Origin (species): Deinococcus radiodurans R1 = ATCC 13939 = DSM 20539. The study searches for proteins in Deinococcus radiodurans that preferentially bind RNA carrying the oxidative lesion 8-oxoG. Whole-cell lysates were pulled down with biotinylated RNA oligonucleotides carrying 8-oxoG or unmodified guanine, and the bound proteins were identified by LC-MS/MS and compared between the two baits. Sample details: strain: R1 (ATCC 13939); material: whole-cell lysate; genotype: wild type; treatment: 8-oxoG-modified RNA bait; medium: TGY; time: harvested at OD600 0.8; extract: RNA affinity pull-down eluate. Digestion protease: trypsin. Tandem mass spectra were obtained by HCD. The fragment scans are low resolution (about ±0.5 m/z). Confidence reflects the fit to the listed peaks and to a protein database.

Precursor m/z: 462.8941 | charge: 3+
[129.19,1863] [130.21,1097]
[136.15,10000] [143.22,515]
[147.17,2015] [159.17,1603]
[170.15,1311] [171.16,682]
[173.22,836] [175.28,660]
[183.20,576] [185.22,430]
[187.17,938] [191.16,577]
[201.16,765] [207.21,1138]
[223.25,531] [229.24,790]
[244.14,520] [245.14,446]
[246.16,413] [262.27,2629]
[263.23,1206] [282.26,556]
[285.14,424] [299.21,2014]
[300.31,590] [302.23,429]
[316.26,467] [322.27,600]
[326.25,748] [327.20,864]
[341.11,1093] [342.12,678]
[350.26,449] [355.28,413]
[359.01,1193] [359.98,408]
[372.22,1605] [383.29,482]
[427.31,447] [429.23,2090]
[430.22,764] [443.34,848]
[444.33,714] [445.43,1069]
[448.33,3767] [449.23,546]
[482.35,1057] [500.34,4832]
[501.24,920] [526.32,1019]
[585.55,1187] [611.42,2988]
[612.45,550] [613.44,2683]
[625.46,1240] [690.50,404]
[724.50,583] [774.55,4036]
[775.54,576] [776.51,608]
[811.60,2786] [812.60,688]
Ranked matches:
- KGADAGIYYWDK, probability 0.99
Formula: C65H91N15O19
Calculated mass: 1385.6616 Da
Error: -0.8 ppm
Share of listed intensity explained: 55%
Bonds covered: 8 of 11
Protein match: UvrABC system protein A (uvrA, Q46577)
Peak identities: 147.17: y1, 262.27: y2, 448.33: y3, 611.42: y4, 774.55: y5, 372.22: b4, 443.34: b5, 500.34: b6, 613.44: b7, 776.51: b8, 355.28: b4-NH3, 482.35: b6-H2O, 229.24: a3, 129.19: y1-H2O or b3 2+, 136.15: imm(Y), 159.17: imm(W), 449.23: y3 M+1, 501.24: b6 M+1, 612.45: y4 M+1, 775.54: y5 M+1